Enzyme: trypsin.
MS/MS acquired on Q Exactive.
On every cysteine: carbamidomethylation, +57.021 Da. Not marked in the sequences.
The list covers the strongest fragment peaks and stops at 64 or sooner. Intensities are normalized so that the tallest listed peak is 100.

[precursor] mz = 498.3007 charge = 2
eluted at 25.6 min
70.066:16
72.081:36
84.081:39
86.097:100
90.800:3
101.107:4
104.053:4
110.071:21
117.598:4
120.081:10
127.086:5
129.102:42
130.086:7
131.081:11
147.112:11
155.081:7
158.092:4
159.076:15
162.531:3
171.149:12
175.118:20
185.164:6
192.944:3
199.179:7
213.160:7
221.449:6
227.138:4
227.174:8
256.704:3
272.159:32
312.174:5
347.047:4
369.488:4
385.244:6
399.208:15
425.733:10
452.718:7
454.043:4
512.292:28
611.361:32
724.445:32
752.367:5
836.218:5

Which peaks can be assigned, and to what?
- 72.08: immonium V
- 86.10: immonium L/I
- 110.07: immonium H
- 131.08: a2
- 158.09: y1-NH3
- 159.08: b2
- 175.12: y1
- 185.16: LV-CO internal
- 199.18: IL-CO internal
- 213.16: LV internal
- 227.17: IL internal
- 272.16: b3
- 312.17: y2
- 385.24: b4
- 399.21: y3
- 512.29: y4
- 611.36: y5
- 724.45: y6

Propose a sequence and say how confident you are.
SAILVISHR
Estimated probability: 99%
Runners-up: nothing close

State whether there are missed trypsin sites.
No missed cleavages.